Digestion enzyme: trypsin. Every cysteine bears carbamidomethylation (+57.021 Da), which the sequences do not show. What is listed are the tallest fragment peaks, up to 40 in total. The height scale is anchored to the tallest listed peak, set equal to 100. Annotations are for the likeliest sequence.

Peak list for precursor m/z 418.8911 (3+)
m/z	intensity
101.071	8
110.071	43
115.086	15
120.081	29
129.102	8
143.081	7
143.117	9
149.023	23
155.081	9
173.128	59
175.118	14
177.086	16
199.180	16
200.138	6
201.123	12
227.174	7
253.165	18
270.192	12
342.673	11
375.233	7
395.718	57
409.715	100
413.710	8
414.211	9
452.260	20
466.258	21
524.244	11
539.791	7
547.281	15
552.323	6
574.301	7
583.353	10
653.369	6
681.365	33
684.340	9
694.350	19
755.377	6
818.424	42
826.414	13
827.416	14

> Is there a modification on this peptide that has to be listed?
Negative.

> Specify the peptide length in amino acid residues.
Number of residues: 11.

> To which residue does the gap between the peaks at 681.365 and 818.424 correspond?
Measured gap 137.059 versus residue mass 137.059: a match to histidine (H).

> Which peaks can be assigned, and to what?
177.086 → y2 +SA
574.301 → y5 +HIF
270.192 → b2 +IR
552.323 → b5 +PGQ
681.365 → b6 +E
818.424 → b7 +H
409.715 → b7++
466.258 → b8++ +I
539.791 → b9++ +F
253.165 → b2-NH3
175.118 → b3-H2O++
653.369 → a6
155.081 → int(PG)
101.071 → imm Q
110.071 → imm H
120.081 → imm F

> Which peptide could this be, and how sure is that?
IRPGQEHIFSA [confident, 99%]

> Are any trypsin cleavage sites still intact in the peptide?
None.

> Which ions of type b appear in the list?
b2, b5, b6, b7, b8 and b9.